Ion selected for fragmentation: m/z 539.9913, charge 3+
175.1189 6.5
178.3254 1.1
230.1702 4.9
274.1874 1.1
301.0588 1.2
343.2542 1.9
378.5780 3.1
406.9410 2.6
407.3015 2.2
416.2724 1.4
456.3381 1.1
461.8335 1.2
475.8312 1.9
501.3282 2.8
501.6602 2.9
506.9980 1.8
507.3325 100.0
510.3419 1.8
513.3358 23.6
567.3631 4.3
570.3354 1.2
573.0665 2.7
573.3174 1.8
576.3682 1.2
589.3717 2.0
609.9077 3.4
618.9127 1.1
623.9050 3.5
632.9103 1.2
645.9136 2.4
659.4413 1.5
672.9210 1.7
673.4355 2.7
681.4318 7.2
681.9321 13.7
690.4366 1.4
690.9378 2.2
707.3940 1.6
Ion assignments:
175.1189	y1
274.1874	y2
343.2542	b1
456.3381	b2
407.3015	b3²⁺
475.8312	b4²⁺
570.3354	y5-H3PO4
707.3940	y6-H3PO4
589.3717	y8-H3PO4²⁺
510.3419	b5-H3PO4²⁺
567.3631	b6-H3PO4²⁺
623.9050	b7-H3PO4²⁺
673.4355	b8-H3PO4²⁺
507.3325	p-H3PO4³⁺
230.1702	intact tag
Plausible peptides: {"(+229.16)-LLK(+229.16)HS(+79.97)NIVR": "very high"}
Bond coverage: 6 of 8
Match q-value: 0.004
Organism: Mus musculus
Order not fixed by the main ion series: S5-I7

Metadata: Material from Mus musculus was analysed. Sample conditions: strain: C57BL/6J; material: quadriceps muscle; extract: TiO2 phosphopeptide enrichment (acetyl-lysine flow-through); sex: male; mixed groups: young, aged, aged + Corylin, pooled reference. The protease used was trypsin. Spectra from Orbitrap Fusion Lumos.